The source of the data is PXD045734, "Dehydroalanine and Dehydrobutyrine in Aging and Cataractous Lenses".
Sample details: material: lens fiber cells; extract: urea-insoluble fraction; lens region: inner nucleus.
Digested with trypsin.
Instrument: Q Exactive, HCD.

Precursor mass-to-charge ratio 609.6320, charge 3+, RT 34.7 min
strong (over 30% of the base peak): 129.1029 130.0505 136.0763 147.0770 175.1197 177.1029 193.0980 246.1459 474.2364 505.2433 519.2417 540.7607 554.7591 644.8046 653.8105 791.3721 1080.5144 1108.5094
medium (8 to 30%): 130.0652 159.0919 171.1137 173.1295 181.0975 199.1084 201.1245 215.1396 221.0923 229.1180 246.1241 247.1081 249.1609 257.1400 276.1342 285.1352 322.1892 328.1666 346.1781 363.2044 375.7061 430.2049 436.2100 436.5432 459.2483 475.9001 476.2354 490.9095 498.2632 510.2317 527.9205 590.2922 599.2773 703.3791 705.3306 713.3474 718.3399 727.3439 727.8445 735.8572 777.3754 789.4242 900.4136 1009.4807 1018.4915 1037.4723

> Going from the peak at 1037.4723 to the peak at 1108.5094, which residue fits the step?
Difference 71.0371, in line with alanine (A) (residue mass 71.0371).

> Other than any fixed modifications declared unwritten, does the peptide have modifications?
None.

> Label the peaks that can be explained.
147.0770 is y1 +Q | 246.1459 is y2 +V | 285.1352 is b2 +HF | 900.4136 is b7 | 1037.4723 is b8 +H | 519.2417 is b8^2 | 1108.5094 is b9 +A | 554.7591 is b9^2 | 653.8105 is b11^2 +PT | 727.3439 is b12^2 +F | 791.3721 is b13^2 +Q | 130.0505 is y1-NH3 | 229.1180 is y2-NH3 | 510.2317 is b8-H2O^2 | 644.8046 is b11-H2O^2 | 718.3399 is b12-H2O^2 | 257.1400 is a2 | 1009.4807 is a8 | 1080.5144 is a9 | 171.1137 is int PT-CO | 181.0975 is int PT-H2O | 199.1084 is int PT | 276.1342 is int FQ | 328.1666 is int PTF-H2O | 346.1781 is int PTF | 474.2364 is int PTFQ | 159.0919 is immonium W | 727.8445 is b12^2 13C

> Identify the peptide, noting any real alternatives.
HFREWGSHAPTFQVQ [almost certain, 99%]

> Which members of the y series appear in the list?
y1 and y2.

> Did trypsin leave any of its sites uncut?
Yes, 1; the enzyme did not cut after R3.

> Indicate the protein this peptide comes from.
Beta-crystallin A4 (CRYBA4, P53673), residues 175 to 189.

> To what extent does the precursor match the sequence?
The calculated m/z comes out at 609.6289, for an error of +5.1 ppm.